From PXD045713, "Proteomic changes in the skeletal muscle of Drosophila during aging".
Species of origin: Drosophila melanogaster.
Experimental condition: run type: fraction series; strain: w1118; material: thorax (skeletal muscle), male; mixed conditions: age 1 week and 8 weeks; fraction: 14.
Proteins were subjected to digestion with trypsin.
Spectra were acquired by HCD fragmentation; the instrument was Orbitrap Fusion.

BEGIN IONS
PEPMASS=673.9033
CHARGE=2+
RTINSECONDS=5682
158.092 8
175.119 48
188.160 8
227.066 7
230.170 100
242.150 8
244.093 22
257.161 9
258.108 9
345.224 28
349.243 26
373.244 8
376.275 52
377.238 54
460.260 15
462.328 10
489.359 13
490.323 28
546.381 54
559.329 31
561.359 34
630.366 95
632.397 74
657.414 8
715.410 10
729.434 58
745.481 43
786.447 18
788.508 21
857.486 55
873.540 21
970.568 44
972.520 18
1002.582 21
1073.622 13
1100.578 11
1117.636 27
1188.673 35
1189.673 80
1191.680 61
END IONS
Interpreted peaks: 175.119 is y1, 345.224 is y3, 715.410 is y6, 786.447 is y7, 857.486 is y8, 970.568 is y9, 377.238 is b1, 490.323 is b2, 561.359 is b3, 632.397 is b4, 745.481 is b5, 873.540 is b6, 1002.582 is b7, 1073.622 is b8, 158.092 is y1-NH3, 257.161 is y2-NH3, 349.243 is a1, 462.328 is a2, 242.150 is internal LQ, 258.108 is internal QE, 230.170 is cleaved tag
Candidates:
  [TMT6plex]-FIAALQEAVR | 0.99
Elemental formula: C59[13C]4H104N15[15N]O16; Theoretical neutral mass: 1345.7921 Da; Matched intensity: 51%; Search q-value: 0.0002; Source protein: Prolyl endopeptidase (Dmel\CG5355, Q9VKW5); Position in protein: 697-706; Order not shown by the fragments: none